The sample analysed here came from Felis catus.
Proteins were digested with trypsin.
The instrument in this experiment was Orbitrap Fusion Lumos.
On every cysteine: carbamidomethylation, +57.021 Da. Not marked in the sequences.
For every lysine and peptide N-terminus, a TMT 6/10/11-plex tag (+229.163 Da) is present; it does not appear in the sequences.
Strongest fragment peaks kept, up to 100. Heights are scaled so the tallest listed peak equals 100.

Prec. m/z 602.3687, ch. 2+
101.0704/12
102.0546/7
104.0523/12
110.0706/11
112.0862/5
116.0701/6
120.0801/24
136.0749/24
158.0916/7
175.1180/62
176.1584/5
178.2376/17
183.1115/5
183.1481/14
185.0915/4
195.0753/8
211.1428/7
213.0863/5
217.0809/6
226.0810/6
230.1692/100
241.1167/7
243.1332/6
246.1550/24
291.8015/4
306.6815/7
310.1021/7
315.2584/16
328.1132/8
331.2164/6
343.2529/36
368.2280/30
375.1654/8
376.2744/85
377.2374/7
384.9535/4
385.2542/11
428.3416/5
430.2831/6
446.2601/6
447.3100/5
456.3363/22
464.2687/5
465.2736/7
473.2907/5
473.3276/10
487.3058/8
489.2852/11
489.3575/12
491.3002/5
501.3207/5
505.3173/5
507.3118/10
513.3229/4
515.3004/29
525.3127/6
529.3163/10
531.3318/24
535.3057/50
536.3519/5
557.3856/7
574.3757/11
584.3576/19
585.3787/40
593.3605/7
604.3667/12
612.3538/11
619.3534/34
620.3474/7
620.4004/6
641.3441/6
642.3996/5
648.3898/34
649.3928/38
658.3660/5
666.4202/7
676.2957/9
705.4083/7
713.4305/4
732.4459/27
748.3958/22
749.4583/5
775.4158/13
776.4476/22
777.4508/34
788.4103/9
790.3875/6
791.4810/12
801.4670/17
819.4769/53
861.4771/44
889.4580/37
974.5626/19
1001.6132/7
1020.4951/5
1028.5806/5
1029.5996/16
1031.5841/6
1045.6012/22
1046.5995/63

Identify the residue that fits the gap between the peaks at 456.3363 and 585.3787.
With a residue mass of 129.0426, glutamate (E) matches the gap of 129.0424.

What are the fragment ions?
175.1180 → y1
385.2542 → y3
619.3534 → y5
748.3958 → y6
861.4771 → y7
343.2529 → b1
456.3363 → b2
585.3787 → b3
732.4459 → b4
819.4769 → b5
158.0916 → y1-NH3
368.2280 → y3-NH3
801.4670 → b5-H2O
315.2584 → a1
428.3416 → a2
557.3856 → a3
791.4810 → a5
593.3605 → parent-H2O++
102.0546 → imm E
112.0862 → imm R-NH3
120.0801 → imm F
230.1692 → tag ion

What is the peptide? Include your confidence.
1. LIEFSPLR (firm, 99%)

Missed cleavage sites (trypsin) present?
The peptide contains none.

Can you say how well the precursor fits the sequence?
A theoretical m/z of 602.3686 puts the error at +0.2 ppm.

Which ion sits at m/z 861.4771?
Ion: y7. m/z: 861.4771. Corresponds to the last 7 residues (IEFSPLR), charge 1+.